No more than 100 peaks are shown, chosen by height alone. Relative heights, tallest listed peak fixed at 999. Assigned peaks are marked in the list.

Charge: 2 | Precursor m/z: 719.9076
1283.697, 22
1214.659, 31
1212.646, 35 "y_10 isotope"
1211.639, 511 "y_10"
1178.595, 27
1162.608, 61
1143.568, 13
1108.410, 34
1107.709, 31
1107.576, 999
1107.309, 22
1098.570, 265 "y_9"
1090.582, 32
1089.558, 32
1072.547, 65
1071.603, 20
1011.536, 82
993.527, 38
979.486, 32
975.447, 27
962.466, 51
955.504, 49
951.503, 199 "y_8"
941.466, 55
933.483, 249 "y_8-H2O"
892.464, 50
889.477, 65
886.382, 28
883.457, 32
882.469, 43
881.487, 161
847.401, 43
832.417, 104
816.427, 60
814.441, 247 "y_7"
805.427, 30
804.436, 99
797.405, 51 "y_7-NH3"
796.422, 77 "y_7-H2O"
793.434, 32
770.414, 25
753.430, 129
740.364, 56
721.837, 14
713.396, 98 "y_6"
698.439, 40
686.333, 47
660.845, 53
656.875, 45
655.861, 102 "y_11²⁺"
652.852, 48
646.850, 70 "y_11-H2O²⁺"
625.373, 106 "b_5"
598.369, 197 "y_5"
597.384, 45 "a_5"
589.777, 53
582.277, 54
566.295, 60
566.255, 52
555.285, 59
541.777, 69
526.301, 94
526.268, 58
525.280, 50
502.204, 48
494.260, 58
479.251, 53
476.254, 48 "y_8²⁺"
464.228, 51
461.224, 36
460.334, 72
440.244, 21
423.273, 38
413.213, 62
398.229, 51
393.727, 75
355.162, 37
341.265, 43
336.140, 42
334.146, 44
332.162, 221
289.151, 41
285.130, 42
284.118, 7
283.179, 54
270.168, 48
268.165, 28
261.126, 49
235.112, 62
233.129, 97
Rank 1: KVLFHTDLVNPR
Confidence: confident
Precursor mass error: -6.0 ppm; Bond coverage: 7 of 11; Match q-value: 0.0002

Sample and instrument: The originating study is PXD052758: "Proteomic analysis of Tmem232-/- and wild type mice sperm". The specimen is from Mus musculus. Conditions of this sample: material: sperm from caudal epididymis; time: 8 weeks old; multiplexed genotypes: Tmem232 knockout and wild type. Digestion enzyme: trypsin. Recorded on timsTOF Pro. Peaks come from MaxQuant's processed lists, in which most multiply charged fragments are given as 1+.